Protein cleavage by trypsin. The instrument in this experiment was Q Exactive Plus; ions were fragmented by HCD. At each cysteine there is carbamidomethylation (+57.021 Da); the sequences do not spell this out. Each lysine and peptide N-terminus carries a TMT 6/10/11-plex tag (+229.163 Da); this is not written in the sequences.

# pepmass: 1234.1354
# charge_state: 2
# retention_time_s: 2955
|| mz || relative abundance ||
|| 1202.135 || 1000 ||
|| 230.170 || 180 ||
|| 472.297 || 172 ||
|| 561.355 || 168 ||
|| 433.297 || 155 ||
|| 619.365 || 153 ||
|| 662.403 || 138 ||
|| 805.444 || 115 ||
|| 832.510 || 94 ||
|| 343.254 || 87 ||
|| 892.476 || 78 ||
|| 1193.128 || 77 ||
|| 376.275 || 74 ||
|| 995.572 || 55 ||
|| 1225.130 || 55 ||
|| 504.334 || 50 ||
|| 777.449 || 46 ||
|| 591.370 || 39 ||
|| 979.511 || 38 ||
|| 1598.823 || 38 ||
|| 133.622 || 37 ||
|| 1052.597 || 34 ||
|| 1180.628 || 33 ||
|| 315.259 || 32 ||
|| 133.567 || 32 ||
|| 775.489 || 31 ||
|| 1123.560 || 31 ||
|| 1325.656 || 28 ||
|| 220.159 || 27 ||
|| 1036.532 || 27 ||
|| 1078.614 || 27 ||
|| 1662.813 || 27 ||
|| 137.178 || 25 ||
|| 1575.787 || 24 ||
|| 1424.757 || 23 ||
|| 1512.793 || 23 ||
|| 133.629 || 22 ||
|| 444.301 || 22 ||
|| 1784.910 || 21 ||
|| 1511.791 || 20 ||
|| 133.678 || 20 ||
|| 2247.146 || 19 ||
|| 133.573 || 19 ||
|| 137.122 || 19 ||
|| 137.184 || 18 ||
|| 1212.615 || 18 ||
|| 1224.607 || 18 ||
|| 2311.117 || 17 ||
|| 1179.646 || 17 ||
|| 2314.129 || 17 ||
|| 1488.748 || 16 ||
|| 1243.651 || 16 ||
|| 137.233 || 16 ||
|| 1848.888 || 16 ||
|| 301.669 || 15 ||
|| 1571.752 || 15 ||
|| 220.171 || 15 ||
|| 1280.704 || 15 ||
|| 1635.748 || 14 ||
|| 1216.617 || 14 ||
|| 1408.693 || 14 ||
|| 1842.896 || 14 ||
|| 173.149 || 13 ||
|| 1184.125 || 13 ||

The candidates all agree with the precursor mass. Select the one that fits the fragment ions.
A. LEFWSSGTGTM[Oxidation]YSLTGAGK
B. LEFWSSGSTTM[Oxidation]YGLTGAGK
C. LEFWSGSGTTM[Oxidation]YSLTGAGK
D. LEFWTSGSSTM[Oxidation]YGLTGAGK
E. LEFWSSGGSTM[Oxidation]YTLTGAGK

It is B, LEFWSSGSTTM[Oxidation]YGLTGAGK. The b and y ions that match come to 17 for A, 24 for B, 15 for C, 18 for D and 17 for E.

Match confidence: confident, 99%
What each peak is: 376.275 -> y(1), 433.297 -> y(2), 504.334 -> y(3), 561.355 -> y(4), 662.403 -> y(5), 775.489 -> y(6), 832.510 -> y(7), 995.572 -> y(8), 1243.651 -> y(10), 1488.748 -> y(13), 1575.787 -> y(14), 1662.813 -> y(15), 1848.888 -> y(16), 343.254 -> b(1), 472.297 -> b(2), 619.365 -> b(3), 805.444 -> b(4), 892.476 -> b(5), 979.511 -> b(6), 1036.532 -> b(7), 1123.560 -> b(8), 1224.607 -> b(9), 1325.656 -> b(10), 1635.748 -> b(12), 1078.614 -> y(9)-CH4SO, 1280.704 -> y(11)-CH4SO, 1424.757 -> y(13)-CH4SO, 1511.791 -> y(14)-CH4SO, 1598.823 -> y(15)-CH4SO, 1784.910 -> y(16)-CH4SO, 1408.693 -> b(11)-CH4SO, 1571.752 -> b(12)-CH4SO, 315.259 -> a(1), 444.301 -> a(2), 591.370 -> a(3), 777.449 -> a(4), 1202.135 -> prec-CH4SO 2+, 1225.130 -> prec-H2O 2+, 230.170 -> whole tag, 1512.793 -> y(14)-CH4SO isotope